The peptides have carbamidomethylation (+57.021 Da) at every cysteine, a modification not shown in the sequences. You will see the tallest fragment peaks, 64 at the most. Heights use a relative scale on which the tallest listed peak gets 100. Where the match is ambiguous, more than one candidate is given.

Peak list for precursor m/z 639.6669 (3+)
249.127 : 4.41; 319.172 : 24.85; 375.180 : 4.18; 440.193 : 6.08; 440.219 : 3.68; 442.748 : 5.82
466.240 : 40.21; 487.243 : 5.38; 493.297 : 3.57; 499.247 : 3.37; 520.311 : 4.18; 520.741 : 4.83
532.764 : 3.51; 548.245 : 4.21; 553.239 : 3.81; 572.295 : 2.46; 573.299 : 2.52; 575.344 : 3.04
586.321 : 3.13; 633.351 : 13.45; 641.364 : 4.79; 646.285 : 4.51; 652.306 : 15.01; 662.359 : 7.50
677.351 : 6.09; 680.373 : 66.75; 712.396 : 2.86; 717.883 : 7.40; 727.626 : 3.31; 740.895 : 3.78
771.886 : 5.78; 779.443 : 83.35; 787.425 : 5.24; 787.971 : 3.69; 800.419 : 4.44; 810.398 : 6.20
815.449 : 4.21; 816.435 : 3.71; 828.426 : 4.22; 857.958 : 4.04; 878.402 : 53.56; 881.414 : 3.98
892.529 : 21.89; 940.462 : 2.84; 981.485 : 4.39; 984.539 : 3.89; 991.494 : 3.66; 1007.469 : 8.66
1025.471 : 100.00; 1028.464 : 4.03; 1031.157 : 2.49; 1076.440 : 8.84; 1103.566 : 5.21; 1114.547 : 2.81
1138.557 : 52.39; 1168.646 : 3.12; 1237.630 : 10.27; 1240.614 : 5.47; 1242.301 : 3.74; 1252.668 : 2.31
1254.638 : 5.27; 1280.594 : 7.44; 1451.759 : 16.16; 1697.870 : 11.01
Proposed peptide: DTAHNLPEFIVK(+86.04)FGSR
Confidence in the match: probable
Mass error: -0.2 ppm; Intensity explained: 72%; Backbone bonds with an ion: 10 of 15; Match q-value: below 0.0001
Fragment matches: 319.172 y3, 375.180 b7^2, 466.240 y4, 586.321 PEFIV internal, 633.351 y10^2, 652.306 b6, 662.359 y5-18, 680.373 y5, 779.443 y6, 815.449 y13^2, 828.426 b14^2, 878.402 b8, 892.529 y7, 1007.469 b9-18, 1025.471 b9, 1138.557 b10, 1168.646 y9, 1237.630 b11, 1451.759 b12

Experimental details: Sample from Mus musculus. Recorded for this sample: material: kidney. Enzyme: trypsin. Spectra from timsTOF Pro. Where isotope peaks gave a fragment's charge, it was converted to its singly charged m/z.